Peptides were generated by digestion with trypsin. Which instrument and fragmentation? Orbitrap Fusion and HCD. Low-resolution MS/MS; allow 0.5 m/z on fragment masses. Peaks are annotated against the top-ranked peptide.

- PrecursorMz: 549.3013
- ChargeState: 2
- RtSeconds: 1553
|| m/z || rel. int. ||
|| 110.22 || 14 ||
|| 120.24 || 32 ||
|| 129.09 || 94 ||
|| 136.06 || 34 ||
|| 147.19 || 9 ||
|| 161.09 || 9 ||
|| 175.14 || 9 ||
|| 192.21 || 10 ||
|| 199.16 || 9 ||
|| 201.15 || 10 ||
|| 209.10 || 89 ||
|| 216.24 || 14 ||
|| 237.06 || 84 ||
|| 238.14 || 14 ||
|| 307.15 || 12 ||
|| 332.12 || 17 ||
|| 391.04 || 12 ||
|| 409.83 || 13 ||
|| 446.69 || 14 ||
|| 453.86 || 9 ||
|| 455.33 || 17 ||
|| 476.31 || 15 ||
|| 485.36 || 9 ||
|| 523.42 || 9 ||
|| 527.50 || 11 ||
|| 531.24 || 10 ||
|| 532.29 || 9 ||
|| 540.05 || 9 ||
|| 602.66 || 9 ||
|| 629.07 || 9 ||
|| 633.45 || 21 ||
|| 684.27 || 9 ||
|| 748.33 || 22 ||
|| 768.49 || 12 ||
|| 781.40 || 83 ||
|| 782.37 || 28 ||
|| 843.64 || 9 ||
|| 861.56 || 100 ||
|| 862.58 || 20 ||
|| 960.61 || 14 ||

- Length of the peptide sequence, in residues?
  11 residues in total.

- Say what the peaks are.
  147.19: y1 +K
633.45: y7
748.33: y8 +D
861.56: y9 +I
960.61: y10 +V
237.06: b2 +HV
476.31: b10^2
129.09: y1-H2O
209.10: a2
862.58: y9 isotope

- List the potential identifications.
  HVIDLGTGTGK
Assignment confidence: high

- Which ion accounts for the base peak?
  The m/z 861.56 peak is y9, meaning the last 9 residues (IDLGTGTGK), charge 1+.

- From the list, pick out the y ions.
  y1, y7, y8, y9 and y10.